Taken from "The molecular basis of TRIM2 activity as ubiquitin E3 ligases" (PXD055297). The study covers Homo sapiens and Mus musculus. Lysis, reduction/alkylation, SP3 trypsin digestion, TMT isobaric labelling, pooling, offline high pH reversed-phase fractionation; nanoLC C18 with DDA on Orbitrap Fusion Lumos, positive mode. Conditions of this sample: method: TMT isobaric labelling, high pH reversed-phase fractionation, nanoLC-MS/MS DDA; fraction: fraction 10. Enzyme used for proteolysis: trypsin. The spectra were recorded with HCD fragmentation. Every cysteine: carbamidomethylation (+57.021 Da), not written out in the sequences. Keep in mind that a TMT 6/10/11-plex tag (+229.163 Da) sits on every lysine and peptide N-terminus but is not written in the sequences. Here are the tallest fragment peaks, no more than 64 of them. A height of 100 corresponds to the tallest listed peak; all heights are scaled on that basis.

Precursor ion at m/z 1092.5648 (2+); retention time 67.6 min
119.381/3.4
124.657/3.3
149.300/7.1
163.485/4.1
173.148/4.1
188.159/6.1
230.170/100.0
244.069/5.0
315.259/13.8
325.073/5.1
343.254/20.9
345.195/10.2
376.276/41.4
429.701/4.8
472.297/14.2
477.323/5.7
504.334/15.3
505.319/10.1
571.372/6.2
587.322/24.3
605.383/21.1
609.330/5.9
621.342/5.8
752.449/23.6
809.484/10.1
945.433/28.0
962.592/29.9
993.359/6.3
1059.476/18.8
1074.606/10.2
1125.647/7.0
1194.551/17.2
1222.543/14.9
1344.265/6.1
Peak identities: 230.170 = tag ion, 315.259 = a1, 343.254 = b1, 376.276 = y1, 472.297 = b2, 504.334 = y2, 587.322 = b3, 605.383 = y3, 752.449 = y4, 945.433 = b6, 962.592 = y6, 1059.476 = b7, 1125.647 = y7, 1194.551 = a8, 1222.543 = b8
Ranking:
1. IEDENDNYPIFTQK - 99%
Modifications: only the fixed ones; Elemental formula: C92[13C]8H152N20[15N]2O32; Theoretical neutral mass: 2183.1152 Da; Precursor mass error: -0.1 ppm; Bonds covered: 10 of 13; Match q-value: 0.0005; From protein: Desmocollin-2 (Dsc2, P55292); Order taken from the database: E4-D6, P9-I10